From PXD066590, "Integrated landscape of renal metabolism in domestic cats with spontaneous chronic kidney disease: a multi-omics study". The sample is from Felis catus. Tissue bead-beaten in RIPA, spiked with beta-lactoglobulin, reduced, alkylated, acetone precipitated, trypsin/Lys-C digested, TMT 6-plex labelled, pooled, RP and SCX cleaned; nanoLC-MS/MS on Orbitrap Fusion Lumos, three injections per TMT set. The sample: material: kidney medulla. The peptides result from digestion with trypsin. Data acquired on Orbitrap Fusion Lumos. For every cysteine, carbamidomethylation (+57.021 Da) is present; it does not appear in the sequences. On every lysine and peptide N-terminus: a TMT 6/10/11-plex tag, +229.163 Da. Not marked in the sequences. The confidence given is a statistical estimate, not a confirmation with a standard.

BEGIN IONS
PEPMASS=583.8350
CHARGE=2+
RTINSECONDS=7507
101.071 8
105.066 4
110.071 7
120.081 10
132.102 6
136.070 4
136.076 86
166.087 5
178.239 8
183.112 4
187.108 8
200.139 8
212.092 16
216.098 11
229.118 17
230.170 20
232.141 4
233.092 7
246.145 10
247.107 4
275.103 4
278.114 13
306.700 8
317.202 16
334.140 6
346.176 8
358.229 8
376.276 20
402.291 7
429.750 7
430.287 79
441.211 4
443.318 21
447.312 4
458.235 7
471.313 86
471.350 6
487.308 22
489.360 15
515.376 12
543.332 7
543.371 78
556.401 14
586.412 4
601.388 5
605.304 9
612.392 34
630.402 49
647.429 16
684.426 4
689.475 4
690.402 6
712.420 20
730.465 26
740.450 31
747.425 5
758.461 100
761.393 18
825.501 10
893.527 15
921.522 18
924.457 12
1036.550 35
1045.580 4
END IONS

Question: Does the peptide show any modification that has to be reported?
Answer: No, none.

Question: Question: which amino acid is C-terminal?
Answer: Leucine or isoleucine (L/I)

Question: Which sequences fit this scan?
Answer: SLISQYNI 99%

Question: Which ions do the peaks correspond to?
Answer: 101.07 -> imm(Q), 132.10 -> y(1)+, 136.08 -> imm(Y), 216.10 -> internal SQ, 229.12 -> y(2)-NH3+, 230.17 -> cleaved tag, 246.15 -> y(2)+, 278.11 -> internal YN, 317.20 -> b(1)+, 402.29 -> a(2)+, 430.29 -> b(2)+, 515.38 -> a(3)+, 543.37 -> b(3)+, 612.39 -> b(4)-H2O+, 630.40 -> b(4)+, 730.47 -> a(5)+, 740.45 -> b(5)-H2O+, 758.46 -> b(5)+, 893.53 -> a(6)+, 921.52 -> b(6)+

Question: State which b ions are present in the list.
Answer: b1, b2, b3, b4, b5 and b6.

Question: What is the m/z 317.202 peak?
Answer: m/z 317.202 is due to b(1)+, that is, the first residue (S), charge 1+.

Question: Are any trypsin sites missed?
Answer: Count: 0.

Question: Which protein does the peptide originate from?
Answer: Acrosin (CFI, A0ABI7ZBP8), residues 656 to 663.